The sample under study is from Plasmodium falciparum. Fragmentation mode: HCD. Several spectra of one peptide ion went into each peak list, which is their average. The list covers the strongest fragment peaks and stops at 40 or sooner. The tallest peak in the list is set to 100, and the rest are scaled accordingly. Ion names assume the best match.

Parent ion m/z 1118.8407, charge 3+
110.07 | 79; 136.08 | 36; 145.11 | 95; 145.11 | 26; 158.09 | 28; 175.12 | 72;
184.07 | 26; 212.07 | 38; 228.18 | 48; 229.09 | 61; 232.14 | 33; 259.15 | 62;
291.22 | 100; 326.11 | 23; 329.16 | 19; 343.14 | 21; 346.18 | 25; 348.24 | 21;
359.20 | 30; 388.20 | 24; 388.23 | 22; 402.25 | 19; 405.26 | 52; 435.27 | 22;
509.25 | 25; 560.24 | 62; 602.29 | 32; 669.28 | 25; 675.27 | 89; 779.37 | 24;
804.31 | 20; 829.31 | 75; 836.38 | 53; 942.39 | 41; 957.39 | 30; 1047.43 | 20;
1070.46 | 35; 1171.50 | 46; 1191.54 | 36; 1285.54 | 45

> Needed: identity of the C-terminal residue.
Residue: arginine (R).

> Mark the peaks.
145.11 → whole tag
675.27 → b5
829.31 → y6
175.12 → y1
259.15 → b1
560.24 → b4
229.09 → internal NN
1171.50 → y9
1285.54 → y10
942.39 → y7
136.08 → Y immonium
1191.54 → b8
1070.46 → y8
232.14 → y2
158.09 → y1-NH3
346.18 → y3
669.28 → y5
509.25 → y4
388.20 → b2
779.37 → y11^2
388.23 → internal K(itraq4)D
804.31 → b6
329.16 → y3-NH3
402.25 → internal EK(itraq4)

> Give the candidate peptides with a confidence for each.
{"(itraq4)-NEGDDEK(itraq4)DNYTNNK(itraq4)NTQIC(cam)C(cam)YNGR": 0.99}